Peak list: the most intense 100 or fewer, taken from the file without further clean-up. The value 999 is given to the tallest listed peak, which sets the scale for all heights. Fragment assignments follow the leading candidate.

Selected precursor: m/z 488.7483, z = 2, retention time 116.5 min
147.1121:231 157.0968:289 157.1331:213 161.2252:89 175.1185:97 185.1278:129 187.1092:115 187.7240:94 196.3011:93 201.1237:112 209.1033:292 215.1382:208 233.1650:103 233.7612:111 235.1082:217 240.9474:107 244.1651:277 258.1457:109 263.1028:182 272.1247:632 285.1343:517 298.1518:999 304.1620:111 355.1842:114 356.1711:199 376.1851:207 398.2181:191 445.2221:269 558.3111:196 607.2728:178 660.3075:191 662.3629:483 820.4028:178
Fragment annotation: {"298.1518": "y3 +HAA", "445.2221": "y4 +F", "558.3111": "y5 +I", "820.4028": "y7 +DF", "157.0968": "b2 +GV", "272.1247": "b3 +D", "356.1711": "internal-FHA", "376.1851": "internal-DFI", "398.2181": "internal-IFH"}
Candidates, best first: {"GVDFIFHAA": 0.99}
Modified residues: none
Formula: C47H65N11O12
Calculated monoisotopic mass: 975.4814 Da
Precursor error: +0.6 ppm
Bonds covered: 5 of 8
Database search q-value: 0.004
Precursor neutral mass: 975.482 Da
Order not shown by the fragments: G1-V2, H7-A9

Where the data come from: Conditions of this sample: organism: Bdellovibrio bacteriovorus; material: cells; extract: whole cell extract; method: Q Exactive, HCD, 120 min gradient. Protein digestion was performed with trypsin. The peptide ions were fragmented by HCD.